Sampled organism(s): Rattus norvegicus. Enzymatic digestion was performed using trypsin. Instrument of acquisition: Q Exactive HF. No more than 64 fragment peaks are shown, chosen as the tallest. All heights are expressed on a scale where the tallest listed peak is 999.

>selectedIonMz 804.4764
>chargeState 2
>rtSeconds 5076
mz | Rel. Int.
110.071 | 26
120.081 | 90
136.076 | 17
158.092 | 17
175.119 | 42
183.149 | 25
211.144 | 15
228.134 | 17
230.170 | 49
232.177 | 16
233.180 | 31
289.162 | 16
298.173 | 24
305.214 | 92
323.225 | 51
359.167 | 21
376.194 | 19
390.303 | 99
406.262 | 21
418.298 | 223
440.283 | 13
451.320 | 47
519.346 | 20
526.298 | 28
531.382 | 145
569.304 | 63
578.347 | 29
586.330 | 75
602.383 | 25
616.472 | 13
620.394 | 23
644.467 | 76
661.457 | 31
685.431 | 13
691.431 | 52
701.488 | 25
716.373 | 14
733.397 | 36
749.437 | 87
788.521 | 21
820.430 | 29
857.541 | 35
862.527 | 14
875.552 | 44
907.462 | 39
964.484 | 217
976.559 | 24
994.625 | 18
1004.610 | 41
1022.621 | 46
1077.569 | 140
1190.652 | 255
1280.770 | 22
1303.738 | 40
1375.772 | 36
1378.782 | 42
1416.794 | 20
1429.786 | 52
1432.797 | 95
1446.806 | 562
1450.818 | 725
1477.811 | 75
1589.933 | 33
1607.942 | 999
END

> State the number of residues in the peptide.
Length: 13 residues.

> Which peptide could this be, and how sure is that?
1) (tmtpro)-ILIGSSFPLSGGR, firm, 99%

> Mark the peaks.
* 120.081 = imm(F)
* 158.092 = y1-17
* 175.119 = y1
* 289.162 = y3
* 298.173 = internal-PLS
* 305.214 = intact tag
* 359.167 = y4-17
* 376.194 = y4
* 390.303 = a1
* 418.298 = b1
* 531.382 = b2
* 569.304 = y6-17
* 586.330 = y6
* 616.472 = a3
* 644.467 = b3
* 701.488 = b4
* 716.373 = y7-17
* 733.397 = y7
* 788.521 = b5
* 820.430 = y8
* 857.541 = b6-18
* 875.552 = b6
* 907.462 = y9
* 964.484 = y10
* 994.625 = a7
* 1004.610 = b7-18
* 1022.621 = b7
* 1077.569 = y11
* 1190.652 = y12
* 1607.942 = precursor